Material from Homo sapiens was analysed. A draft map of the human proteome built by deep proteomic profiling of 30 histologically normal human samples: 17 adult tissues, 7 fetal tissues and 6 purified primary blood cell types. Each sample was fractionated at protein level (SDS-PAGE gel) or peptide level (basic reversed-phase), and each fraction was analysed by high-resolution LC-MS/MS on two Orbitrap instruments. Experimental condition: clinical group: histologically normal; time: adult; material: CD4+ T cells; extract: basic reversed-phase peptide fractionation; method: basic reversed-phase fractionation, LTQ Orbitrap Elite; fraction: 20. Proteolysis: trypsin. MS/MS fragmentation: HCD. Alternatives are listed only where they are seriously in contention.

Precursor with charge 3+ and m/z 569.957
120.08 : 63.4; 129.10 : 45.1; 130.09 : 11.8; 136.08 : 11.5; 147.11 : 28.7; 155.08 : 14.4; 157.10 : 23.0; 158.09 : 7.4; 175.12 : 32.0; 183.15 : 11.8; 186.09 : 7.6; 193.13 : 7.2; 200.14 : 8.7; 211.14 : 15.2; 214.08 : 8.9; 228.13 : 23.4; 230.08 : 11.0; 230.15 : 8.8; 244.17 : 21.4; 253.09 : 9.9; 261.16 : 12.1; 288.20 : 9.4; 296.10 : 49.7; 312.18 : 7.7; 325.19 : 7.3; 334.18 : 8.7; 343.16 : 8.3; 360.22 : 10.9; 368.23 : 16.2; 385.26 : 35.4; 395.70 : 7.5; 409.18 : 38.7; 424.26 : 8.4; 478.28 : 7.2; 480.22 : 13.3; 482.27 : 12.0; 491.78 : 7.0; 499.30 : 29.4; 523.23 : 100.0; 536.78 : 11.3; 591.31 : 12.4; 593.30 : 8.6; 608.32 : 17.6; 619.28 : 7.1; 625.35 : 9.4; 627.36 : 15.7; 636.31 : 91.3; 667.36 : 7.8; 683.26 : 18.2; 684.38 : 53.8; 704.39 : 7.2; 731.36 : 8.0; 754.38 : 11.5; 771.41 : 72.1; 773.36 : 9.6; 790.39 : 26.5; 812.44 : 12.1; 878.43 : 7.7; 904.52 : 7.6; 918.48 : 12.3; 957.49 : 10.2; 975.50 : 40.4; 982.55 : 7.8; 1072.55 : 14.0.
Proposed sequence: [+43.0058]-DHINLPGFSGQNPLR
Est. probability: 99%
Elemental formula: C74H114N24O23
Bond coverage: 13 of 14
Protein's organism: Homo sapiens
Observed mass: 1706.849 Da
Residues whose order the peaks leave open: D1-H2
Fragment ions: 120.08 [F immonium]; 155.08 [PG internal]; 158.09 [y1-NH3]; 175.12 [y1]; 183.15 [LP-CO internal]; 186.09 [GQ internal]; 193.13 [y3^2]; 200.14 [IN-CO internal]; 211.14 [LP internal]; 228.13 [IN internal]; 288.20 [y2]; 296.10 [b2]; 325.19 [NLP internal]; 334.18 [y6-NH3^2]; 368.23 [y3-NH3]; 385.26 [y3]; 395.70 [b7^2]; 409.18 [b3]; 478.28 [HINL internal]; 482.27 [y4-NH3]; 499.30 [y4]; 523.23 [b4]; 536.78 [y10^2]; 608.32 [a5]; 619.28 [b5-NH3]; 627.36 [y5]; 636.31 [b5]; 667.36 [y6-NH3]; 684.38 [y6]; 754.38 [y7-NH3]; 771.41 [y7]; 773.36 [b7-NH3]; 790.39 [b7]; 918.48 [y8]; 957.49 [y9-H2O]; 975.50 [y9]; 1072.55 [y10]